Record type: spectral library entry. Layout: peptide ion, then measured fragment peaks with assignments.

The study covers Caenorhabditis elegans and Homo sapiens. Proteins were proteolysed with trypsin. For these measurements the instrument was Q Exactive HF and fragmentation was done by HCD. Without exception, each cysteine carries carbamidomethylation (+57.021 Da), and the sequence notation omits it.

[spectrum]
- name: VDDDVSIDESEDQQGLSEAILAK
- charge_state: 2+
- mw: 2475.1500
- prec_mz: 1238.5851
#mz	RA	ion
173.128	78
187.108	161	a(2)
201.123	102	y(2)-NH3
204.087	96
215.103	260	b(2)
218.150	310	y(2)
230.114	67
231.061	136	internal DD
245.076	84	internal DE
265.154	64
282.182	109
284.124	113
286.154	88
288.118	74	internal SEA
302.134	68	a(3)
302.733	76
314.172	69	internal EAI
330.130	257	b(3)
331.234	523	y(3)
346.089	442	internal DDD
397.207	81
399.151	189
401.204	68	internal LSEA
417.161	194	a(4)
419.225	72
427.145	137	b(4)-H2O
440.217	63
444.317	165	y(4)
445.155	999	b(4)
498.218	105
512.236	85
514.180	349
515.357	201	y(5)
516.229	260	a(5)
532.190	71
544.225	192	b(5)
613.245	185	b(6)-H2O
627.261	218
631.256	117	b(6)
644.397	148	y(6)
645.273	64
731.428	369	y(7)
756.271	65
844.520	87	y(8)
889.331	76
901.532	359	y(9)
1002.398	69
1012.570	72	y(10)-NH3
1029.583	114	y(10)
1140.612	98	y(11)-NH3
1157.642	134	y(11)
1272.680	209	y(12)
1359.637	91
1401.708	67	y(13)
1402.651	77
1488.757	350	y(14)
1489.721	115
1597.685	67
1617.781	153	y(15)
1714.812	70	y(16)-H2O
1732.817	598	y(16)
1845.884	133	y(17)
1914.915	65	y(18)-H2O
1932.945	372	y(18)
Conf.: near certain

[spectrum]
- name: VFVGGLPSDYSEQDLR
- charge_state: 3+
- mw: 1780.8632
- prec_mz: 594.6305
#mz	RA	ion
129.102	186	internal VG-CO
130.087	102
136.076	999	imm. Y
147.113	167
148.088	145
155.082	94
157.097	115	internal VG
158.093	93	y(1)-NH3
171.149	499
175.119	493	y(1)
183.150	265	internal LP-CO
185.092	120	internal PS
185.165	276
189.088	152
199.144	146
201.124	104
211.145	111	internal LP
213.160	79
214.120	274	internal VGG
215.140	82
219.149	689	a(2)
228.135	95	internal GGL
247.144	442	b(2)
251.103	108	internal YS
282.108	164	internal PSD-H2O
288.203	899	y(2)
299.208	232
300.119	407	internal PSD
327.204	143	internal VGGL
345.188	326
361.188	100	internal FVGG
362.703	111
363.206	131
403.230	139	b(4)
446.277	138
454.260	125
472.267	232
474.273	175
531.289	268	y(4)
535.768	126
545.347	107	a(6)
573.340	133	b(6)
585.323	147
605.278	122	y(10)++
616.379	150
640.835	177
641.340	315
644.296	136
660.333	275	y(5)
715.444	88
724.391	111
725.404	92
747.364	635	y(6)
791.918	111
907.507	83
910.431	225	y(7)
912.513	197
925.516	91
976.518	144
1025.445	163	y(8)
1112.484	182	y(9)
1209.547	214	y(10)
1280.683	114
1281.653	78
Conf.: near certain

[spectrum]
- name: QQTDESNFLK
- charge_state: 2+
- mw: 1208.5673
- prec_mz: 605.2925
#mz	RA	ion
84.045	184	imm. E-H2O
84.081	232	imm. K-NH3
86.097	999	imm. L/I
88.040	62	imm. D
101.071	172	a(1)
102.055	115	imm. E
110.072	158
120.081	319	imm. F
129.066	166
129.102	336	y(1)-H2O
130.086	219	y(1)-NH3
136.076	241
141.066	79
143.118	127
146.093	83
147.113	516	y(1)
159.077	408
159.112	107
161.093	67
171.077	81
171.113	81
173.129	97
175.119	293
185.092	111
185.165	352
187.072	388
187.108	91
189.087	121
199.181	189
201.123	175
212.103	102
213.033	259
213.087	94
213.160	234
215.138	88
217.082	68
228.134	75
229.117	107
239.115	78	b(2)-H2O
240.098	212	b(2)-NH3
243.134	86
244.166	186
258.147	64
260.197	141	y(2)
262.141	110
272.171	86
284.161	106
286.140	99
303.178	93
318.182	64
490.246	158
507.286	63
596.282	111	precursor-H2O++
608.341	111	y(5)
664.356	116
665.359	169
737.385	75	y(6)
778.444	126
785.308	89	b(7)-H2O
852.412	70	y(7)
907.485	116
932.372	62	b(8)-H2O
953.455	76	y(8)
996.457	86
Conf.: near certain

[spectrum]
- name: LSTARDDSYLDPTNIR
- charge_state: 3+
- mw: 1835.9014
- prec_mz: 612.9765
#mz	RA	ion
129.103	92
130.087	63
136.076	370	imm. Y
147.113	113
157.133	49
171.113	40	internal PT-CO
173.129	99	a(2)
175.120	150	y(1)
183.113	67	b(2)-H2O
183.149	229
185.092	44
185.128	54
185.165	38
187.145	62
199.108	55	internal PT
201.124	120	b(2)
211.144	143
226.118	57
227.103	58
229.118	49	internal LD
237.135	66
288.203	34	y(2)
296.197	51
300.677	219	y(5)++
310.214	38
330.129	41
356.145	35
393.247	38
395.229	40
399.211	36
402.246	50	y(3)
470.247	39
482.230	35
491.238	104
503.294	140	y(4)
571.298	55
582.341	48	y(5)-H2O
583.325	40	y(5)-NH3
583.757	50
592.763	280
600.347	999	y(5)
649.303	38
663.307	35
672.310	79
698.308	41
700.334	52
715.377	185	y(6)
720.331	63
723.477	87
759.365	98	b(7)
818.906	37	y(14)++
821.378	36
828.411	50
829.374	60	b(8)-NH3
846.399	164	b(8)
862.420	59	y(15)++
958.421	65
981.467	149	a(9)
1009.460	225	b(9)
1037.455	70
1087.467	51
1124.486	78
1184.516	155
1237.571	61	b(11)
Conf.: near certain

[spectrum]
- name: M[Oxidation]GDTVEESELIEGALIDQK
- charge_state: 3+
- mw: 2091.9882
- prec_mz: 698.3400
#mz	RA	ion
147.113	311	y(1)
159.092	90
171.113	77
173.128	114
175.119	178
183.113	143
183.149	143
185.129	70
187.144	104
197.129	140
199.072	104
199.108	78
199.180	215
200.139	92
201.124	271
207.113	999
211.144	123
215.139	202
217.081	69
227.102	82
227.176	111
228.133	88
229.118	131
235.108	462
242.150	92
243.133	134
249.160	72
257.160	93	y(2)-H2O
258.145	199	y(2)-NH3
275.172	223	y(2)
278.153	224
279.097	281
312.155	121
330.166	123
343.162	189
350.135	861
377.223	209
390.200	232	y(3)
428.250	76
442.229	78
463.287	94
503.286	130	y(4)
546.267	69
557.296	121
604.352	135
616.369	76	y(5)
641.830	101
649.255	77	b(6)
670.312	148
680.301	177
719.378	244
744.427	242	y(7)
767.397	77
832.461	279
833.478	88
873.474	222	y(8)
933.509	429
976.344	89	b(9)-H2O
986.561	81	y(9)
994.366	98	b(9)
1046.595	143
1054.520	76
1072.510	73
1161.619	239
Conf.: near certain